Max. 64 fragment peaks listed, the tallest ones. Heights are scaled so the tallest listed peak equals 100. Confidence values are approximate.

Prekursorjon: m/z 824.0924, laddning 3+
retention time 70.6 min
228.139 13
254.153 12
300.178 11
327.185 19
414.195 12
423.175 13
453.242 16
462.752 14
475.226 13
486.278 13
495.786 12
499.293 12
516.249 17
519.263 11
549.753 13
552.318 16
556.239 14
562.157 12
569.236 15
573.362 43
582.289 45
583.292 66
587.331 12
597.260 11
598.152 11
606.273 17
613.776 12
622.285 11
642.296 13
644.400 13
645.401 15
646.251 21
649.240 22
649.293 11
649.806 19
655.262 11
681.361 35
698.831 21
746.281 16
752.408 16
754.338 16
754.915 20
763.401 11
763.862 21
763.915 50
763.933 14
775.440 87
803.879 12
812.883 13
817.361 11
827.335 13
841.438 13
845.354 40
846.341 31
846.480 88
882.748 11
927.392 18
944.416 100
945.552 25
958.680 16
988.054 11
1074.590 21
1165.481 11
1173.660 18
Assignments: 573.36 [y5]; 644.40 [y6 +A]; 775.44 [y7 +M]; 846.48 [y8 +A]; 945.55 [y9 +V]; 1074.59 [y10 +E]; 1173.66 [y11 +V]; 587.33 [y11++]; 763.92 [y16++]; 414.20 [b4]; 746.28 [b7 +DGC[+57.0215]]; 845.35 [b8 +V]; 944.42 [b9 +V]; 754.92 [y16-H2O++]; 827.34 [b8-H2O]; 927.39 [b9-NH3]; 254.15 [VPG internal]
Peptide matches:
#1 NAIDDGC[+57.0215]VVPGAGAVEVAMAEALIK [0.90]
Modifications: carbamidomethylation on C7; Chemical formula: C105H176N28O36S2; Backbone bonds with an ion: 11 of 24; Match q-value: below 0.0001; Observed mass: 2469.255 Da

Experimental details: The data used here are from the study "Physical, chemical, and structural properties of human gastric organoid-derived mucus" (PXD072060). Species in the dataset: Homo sapiens and Sus scrofa domesticus. Digestion enzyme: trypsin. Which instrument? Bruker Daltonics timsTOF series.